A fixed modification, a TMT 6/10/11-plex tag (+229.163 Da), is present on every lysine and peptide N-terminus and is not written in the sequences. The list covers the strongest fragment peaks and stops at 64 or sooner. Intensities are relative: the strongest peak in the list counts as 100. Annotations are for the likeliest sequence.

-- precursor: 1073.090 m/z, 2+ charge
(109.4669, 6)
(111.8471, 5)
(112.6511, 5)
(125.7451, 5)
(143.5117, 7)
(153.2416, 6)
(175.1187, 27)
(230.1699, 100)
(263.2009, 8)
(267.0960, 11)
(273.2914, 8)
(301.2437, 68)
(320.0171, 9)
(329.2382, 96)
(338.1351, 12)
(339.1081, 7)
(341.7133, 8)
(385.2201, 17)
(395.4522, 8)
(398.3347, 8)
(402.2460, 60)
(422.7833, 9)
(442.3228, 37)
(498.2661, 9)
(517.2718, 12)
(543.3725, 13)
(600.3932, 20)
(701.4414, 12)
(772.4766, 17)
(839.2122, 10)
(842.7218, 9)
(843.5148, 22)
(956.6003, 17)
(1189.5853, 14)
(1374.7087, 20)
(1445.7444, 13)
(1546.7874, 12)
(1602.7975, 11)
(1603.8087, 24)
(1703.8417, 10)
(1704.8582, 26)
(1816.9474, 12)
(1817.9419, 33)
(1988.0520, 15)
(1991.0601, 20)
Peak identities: y(1) at 175.1187; y(3) at 402.2460; y(4) at 517.2718; y(10) at 1189.5853; y(15) at 1602.7975; y(16) at 1703.8417; y(17) at 1816.9474; b(1) at 329.2382; b(2) at 442.3228; b(3) at 543.3725; b(4) at 600.3932; b(5) at 701.4414; b(6) at 772.4766; b(7) at 843.5148; b(8) at 956.6003; y(3)-NH3 at 385.2201; a(1) at 301.2437; intact tag at 230.1699
Leading candidate: VLTGTAALTVQSQEDNLR 99%
Molecular formula: C88[13C]4H158N25[15N]O32; Monoisotopic mass: 2144.1640 Da; Cleavages seen: 11 of 17; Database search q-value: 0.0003; From protein: Leukotriene A(4) hydrolase (LTA4H, A0A8C0P7C5); Organism: Canis lupus

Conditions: This one is from Canis lupus familiaris. Recorded for this sample: strain: MDCK-II. The digesting enzyme was trypsin. The mass spectrometer used for acquisition was Orbitrap Fusion Lumos.